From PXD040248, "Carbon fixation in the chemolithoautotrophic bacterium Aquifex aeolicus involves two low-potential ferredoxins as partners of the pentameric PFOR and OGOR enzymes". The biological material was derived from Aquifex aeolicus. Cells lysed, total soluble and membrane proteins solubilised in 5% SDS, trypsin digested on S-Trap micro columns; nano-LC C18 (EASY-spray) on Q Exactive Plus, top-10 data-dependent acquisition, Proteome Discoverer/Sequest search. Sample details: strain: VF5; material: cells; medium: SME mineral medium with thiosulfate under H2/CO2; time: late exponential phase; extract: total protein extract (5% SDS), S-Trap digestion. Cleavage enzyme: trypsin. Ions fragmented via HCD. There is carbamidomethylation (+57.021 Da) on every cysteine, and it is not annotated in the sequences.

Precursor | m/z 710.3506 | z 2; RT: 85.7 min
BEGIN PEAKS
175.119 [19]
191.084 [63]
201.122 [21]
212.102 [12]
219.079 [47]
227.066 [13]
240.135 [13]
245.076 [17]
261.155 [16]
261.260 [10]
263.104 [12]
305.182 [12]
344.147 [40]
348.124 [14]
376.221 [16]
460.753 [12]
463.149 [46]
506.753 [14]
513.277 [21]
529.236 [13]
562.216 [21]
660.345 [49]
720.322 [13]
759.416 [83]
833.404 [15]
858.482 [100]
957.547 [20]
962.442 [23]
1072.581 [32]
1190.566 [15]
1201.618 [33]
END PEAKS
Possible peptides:
1. SMEDVVVFHAGTK: 99%
Monoisotopic mass: 1418.6864 Da
Matched intensity: 75%
Backbone bonds with an ion: 9 of 12
Source protein: Phosphoribosylamine--glycine ligase (purD, O66949)
Position in protein: 354-366
Ions assigned: y8 at 858.482; y7 at 759.416; a2 at 191.084; y6 at 660.345; b2 at 219.079; b4 at 463.149; internal EDV at 344.147; y11 at 1201.618; y10 at 1072.581; b5 at 562.216; y5 at 513.277; y9 at 957.547; internal ED at 245.076; y4 at 376.221; b3 at 348.124; internal ED-H2O at 227.066; y3 at 305.182